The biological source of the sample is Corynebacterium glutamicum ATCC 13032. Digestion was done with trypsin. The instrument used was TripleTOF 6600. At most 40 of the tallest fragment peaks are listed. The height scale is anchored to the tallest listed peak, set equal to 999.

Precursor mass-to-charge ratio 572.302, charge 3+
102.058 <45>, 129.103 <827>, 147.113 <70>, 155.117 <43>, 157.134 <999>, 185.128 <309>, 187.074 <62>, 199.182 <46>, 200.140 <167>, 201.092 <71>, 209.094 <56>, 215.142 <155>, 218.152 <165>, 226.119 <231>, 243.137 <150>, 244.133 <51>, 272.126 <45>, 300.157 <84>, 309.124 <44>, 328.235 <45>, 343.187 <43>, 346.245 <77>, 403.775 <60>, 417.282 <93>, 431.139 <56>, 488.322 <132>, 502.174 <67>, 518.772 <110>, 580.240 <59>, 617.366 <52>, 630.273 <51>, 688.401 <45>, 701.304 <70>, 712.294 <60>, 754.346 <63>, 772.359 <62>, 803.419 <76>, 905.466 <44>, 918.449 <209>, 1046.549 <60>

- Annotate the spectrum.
  - y1 +K, 147.113
- y2 +A, 218.152
- y3 +K, 346.245
- y4 +A, 417.282
- y5 +A, 488.322
- y6 +E, 617.366
- y7 +A, 688.401
- y8 +D, 803.419
- y9 +D, 918.449
- y10 +K, 1046.549
- b2 +AI, 185.128
- y1-H2O, 129.103
- y2-H2O, 200.140
- y3-H2O, 328.235
- a2, 157.134
- int. EG, 187.074
- int. AEA, 272.126
- int. LEG, 300.157
- int. DDAE, 431.139

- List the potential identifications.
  {"AILEGANKDDAEAAKAK": "99%"}

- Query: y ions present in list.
  y1, y2, y3, y4, y5, y6, y7, y8, y9 and y10.

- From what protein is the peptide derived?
  Large ribosomal subunit protein bL12 (rplL, Q8NT28), residues 101 to 117.

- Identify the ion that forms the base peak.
  Peak m/z 157.134 -> a2: the first 2 residues (AI), charge 1+, minus CO.

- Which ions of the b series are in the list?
  b2.